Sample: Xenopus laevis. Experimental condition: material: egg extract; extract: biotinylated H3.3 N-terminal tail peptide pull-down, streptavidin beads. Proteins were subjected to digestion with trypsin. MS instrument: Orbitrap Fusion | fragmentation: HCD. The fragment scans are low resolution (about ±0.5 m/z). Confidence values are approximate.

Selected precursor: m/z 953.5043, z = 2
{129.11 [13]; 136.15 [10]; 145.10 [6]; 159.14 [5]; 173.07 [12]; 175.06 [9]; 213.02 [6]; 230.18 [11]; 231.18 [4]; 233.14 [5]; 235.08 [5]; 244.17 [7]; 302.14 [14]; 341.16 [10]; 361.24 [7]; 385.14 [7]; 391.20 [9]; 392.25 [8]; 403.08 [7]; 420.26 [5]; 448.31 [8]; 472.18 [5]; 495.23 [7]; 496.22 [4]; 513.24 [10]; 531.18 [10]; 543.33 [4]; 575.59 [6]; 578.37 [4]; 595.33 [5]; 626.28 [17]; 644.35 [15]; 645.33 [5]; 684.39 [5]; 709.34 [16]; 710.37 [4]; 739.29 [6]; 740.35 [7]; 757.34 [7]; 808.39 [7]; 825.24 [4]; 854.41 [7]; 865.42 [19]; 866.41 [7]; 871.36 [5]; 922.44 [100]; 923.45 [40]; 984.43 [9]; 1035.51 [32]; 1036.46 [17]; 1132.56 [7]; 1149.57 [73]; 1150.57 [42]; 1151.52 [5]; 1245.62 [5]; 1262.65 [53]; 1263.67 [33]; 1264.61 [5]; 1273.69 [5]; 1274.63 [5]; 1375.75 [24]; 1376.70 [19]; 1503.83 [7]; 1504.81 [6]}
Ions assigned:
145.10: a2
173.07: b2
175.06: y1
302.14: b3
361.24: y3
385.14: b4-H2O
403.08: b4
448.31: y4
513.24: b5-H2O
531.18: b5
578.37: y5-NH3
595.33: y5
626.28: b6-H2O
644.35: b6
645.33: b6 isotope
709.34: y6
710.37: y6 isotope
739.29: b7-H2O
740.35: b7-NH3
757.34: b7
808.39: y7
854.41: b8-NH3
865.42: y8
866.41: y8 isotope
871.36: b8
922.44: y9
923.45: y9 isotope
984.43: b9
1035.51: y10
1036.46: y10 isotope
1132.56: y11-NH3
1149.57: y11
1150.57: y11 isotope
1245.62: y12-NH3
1262.65: y12
1263.67: y12 isotope
1375.75: y13
1376.70: y13 isotope
1503.83: y14
1504.81: y14 isotope
Peptide: TAETQLLNIGGVNFSSVR (prob. 99%)
Molecular formula: C82H136N24O28 | Calculated mass: 1904.9956 Da | Precursor mass error: -0.8 ppm | Bonds covered: 15 of 17 | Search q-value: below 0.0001 | Order not shown by the fragments: T1-A2, S16-V17